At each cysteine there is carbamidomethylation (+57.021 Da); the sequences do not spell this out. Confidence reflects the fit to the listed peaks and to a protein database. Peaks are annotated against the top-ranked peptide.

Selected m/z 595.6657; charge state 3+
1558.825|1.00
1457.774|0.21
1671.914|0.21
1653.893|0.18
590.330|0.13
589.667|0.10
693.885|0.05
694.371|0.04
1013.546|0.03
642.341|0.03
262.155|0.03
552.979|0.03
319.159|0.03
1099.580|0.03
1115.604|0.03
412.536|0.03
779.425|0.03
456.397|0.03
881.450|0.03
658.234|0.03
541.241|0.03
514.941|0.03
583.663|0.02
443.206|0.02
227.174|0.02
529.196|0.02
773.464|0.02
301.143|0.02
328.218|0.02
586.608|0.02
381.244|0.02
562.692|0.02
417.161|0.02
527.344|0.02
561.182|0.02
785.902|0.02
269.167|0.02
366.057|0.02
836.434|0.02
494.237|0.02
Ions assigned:
y3	319.159
y11	1099.580
y13++	693.885
y14	1457.774
y15	1558.825
y16	1671.914
b2	227.174
b3	328.218
y4-NH3	417.161
y6-H2O	642.341
y16-H2O	1653.893
b4-H2O	381.244
precursor-H2O+++	589.667
Candidate sequences:
1. ILTAMRPGATLLLDDGK (55%)
Precursor neutral mass: 1783.975 Da

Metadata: The sample was taken from Caulobacter vibrioides NA1000. Recorded for this sample: strain: NA1000; medium: PYE. Proteolysis was carried out with trypsin. MS instrument: timsTOF Pro.